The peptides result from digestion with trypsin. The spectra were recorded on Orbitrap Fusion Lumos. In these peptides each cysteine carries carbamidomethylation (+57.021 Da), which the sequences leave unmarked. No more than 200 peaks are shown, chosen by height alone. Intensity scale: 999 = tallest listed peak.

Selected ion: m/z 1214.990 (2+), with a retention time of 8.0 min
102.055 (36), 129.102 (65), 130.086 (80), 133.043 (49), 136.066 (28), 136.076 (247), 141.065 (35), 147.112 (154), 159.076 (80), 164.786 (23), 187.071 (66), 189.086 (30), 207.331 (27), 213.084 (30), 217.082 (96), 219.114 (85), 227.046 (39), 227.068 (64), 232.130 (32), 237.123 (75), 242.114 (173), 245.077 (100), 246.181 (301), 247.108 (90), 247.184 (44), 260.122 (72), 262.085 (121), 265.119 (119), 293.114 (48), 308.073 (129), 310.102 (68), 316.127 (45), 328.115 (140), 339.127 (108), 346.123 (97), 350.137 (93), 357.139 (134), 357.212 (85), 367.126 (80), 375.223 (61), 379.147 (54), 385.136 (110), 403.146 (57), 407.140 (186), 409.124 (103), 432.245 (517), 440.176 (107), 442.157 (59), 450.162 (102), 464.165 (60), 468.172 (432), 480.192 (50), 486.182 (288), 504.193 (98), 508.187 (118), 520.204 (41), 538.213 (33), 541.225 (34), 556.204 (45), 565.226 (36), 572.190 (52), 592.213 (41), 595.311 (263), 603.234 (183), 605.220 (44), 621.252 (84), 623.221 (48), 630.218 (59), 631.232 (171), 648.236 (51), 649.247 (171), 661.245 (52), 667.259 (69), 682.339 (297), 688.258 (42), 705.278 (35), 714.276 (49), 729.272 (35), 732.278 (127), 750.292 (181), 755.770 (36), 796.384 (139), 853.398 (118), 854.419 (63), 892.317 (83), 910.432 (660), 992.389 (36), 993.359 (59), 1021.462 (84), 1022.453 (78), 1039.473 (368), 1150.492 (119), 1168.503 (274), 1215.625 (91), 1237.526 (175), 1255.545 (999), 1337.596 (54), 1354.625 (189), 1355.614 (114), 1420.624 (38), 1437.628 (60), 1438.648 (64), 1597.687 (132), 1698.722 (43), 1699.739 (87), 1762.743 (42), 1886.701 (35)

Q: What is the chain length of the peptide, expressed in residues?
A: Residues: 22.

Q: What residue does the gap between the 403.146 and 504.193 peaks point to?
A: The gap is 101.047, which matches threonine (T), residue mass 101.048.

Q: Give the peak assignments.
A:
147.112,y1 +K
246.181,y2 +V
375.223,y3 +E
432.245,y4 +G
595.311,y5 +Y
682.339,y6 +S
796.384,y7 +N
853.398,y8 +G
910.432,y9 +G
1039.473,y10 +E
1168.503,y11 +E
1255.545,y12 +S
1354.625,y13 +V
1762.743,y16 +TCM[+15.9949]
245.077,b2 +ED
346.123,b3 +T
403.146,b4 +G
504.193,b5 +T
667.259,b6 +Y
129.102,y1-H2O
130.086,y1-NH3
357.212,y3-H2O
1021.462,y10-H2O
1022.453,y10-NH3
1237.526,y12-H2O
1337.596,y13-NH3
1597.687,y15-CH4SO
1698.722,y16-CH4SO
227.068,b2-H2O
328.115,b3-H2O
385.136,b4-H2O
486.182,b5-H2O
649.247,b6-H2O
750.292,b7-H2O
102.055,a1
217.082,a2
141.065,TG-H2O internal
159.076,TG internal
187.071,EG internal
237.123,TY-CO internal
242.114,TGT-H2O internal
247.108,TY-H2O internal
260.122,TGT internal
262.085,TC internal
265.119,TY internal
308.073,CM[+15.9949] internal
316.127,GGNS internal
350.137,YGE internal
407.140,CM[+15.9949]V internal
409.124,TCM[+15.9949] internal
508.187,TCM[+15.9949]V internal
133.043,immonium C(cam)
136.076,immonium Y
247.184,y2+i
1699.739,y16-CH4SO+i

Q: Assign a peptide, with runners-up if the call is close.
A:
  EDTGTYTCM[+15.9949]VSEEGGNSYGEVK (very strong, 99%)

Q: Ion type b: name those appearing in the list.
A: b2, b3, b4, b5 and b6.